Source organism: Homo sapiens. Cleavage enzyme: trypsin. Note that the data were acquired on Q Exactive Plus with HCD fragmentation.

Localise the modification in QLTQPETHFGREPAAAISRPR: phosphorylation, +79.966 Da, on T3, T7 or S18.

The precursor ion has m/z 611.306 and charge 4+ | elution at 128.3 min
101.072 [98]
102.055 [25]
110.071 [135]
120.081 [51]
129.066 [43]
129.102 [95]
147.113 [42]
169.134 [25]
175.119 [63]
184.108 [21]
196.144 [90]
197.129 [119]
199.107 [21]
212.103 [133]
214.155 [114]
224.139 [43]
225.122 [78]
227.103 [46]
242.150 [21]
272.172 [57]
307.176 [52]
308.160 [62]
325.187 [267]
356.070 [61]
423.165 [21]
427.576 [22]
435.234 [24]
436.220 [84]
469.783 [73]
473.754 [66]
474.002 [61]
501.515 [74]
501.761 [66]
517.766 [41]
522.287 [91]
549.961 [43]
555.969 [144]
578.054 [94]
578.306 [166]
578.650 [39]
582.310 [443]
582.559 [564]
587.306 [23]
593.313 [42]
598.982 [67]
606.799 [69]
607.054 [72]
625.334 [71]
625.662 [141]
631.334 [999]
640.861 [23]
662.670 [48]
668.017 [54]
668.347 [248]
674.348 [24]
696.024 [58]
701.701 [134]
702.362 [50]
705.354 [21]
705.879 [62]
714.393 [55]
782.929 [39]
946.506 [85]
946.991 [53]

It is on T3, making the peptide QLT[+79.9663]QPETHFGREPAAAISRPR. The assignment to T3 agrees with y15³⁺ at 555.969, y17³⁺ at 631.334 and y17²⁺ at 946.506, while the assignment to T7 does not. Compatible with y14³⁺ at 522.287, y15³⁺ at 555.969 and y17³⁺ at 631.334: T3. Not compatible: S18.

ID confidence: very high, 98%
Annotated peaks: 101.07 = a1, 102.06 = imm(E), 110.07 = imm(H), 120.08 = imm(F), 175.12 = y1, 199.11 = internal PE-CO, 214.16 = a2, 224.14 = b2-H2O, 225.12 = b2-NH3, 227.10 = internal PE, 242.15 = b2, 272.17 = y2, 325.19 = b3-H3PO4, 423.17 = b3, 427.58 = y12³⁺, 469.78 = y9²⁺, 522.29 = y14³⁺, 555.97 = y15³⁺, 598.98 = y16³⁺, 606.80 = p-H2O⁴⁺, 607.05 = p-NH3⁴⁺, 631.33 = y17³⁺, 640.86 = y12²⁺, 705.88 = y13-NH3²⁺, 714.39 = y13²⁺, 782.93 = y14²⁺, 946.51 = y17²⁺